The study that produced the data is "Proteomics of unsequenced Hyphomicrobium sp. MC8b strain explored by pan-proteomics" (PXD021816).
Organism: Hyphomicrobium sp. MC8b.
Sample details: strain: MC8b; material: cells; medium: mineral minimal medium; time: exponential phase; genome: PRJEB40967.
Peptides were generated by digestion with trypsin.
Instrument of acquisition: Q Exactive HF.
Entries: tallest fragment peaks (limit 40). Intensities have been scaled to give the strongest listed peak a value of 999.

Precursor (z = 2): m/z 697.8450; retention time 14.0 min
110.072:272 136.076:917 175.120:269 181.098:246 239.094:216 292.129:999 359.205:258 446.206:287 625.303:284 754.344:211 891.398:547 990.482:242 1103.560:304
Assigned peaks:
- 110.072: immonium H
- 136.076: immonium Y
- 175.120: y1+
- 292.129: b2+
- 359.205: y3+
- 446.206: y7++
- 625.303: y5+
- 754.344: y6+
- 891.398: y7+
- 990.482: y8+
- 1103.560: y9+
Peptide candidates:
1) YQIVHEHEPSR	0.99
Modifications: none
Mass error: +1.1 ppm
Explained intensity: 91%
Protein: Tautomerase enzyme (SAMN04488557_1896, A0A1I7NF42)
Position in protein: 40-50
Order not fixed by the main ion series: Y1-Q2, H7-E8, P9-S10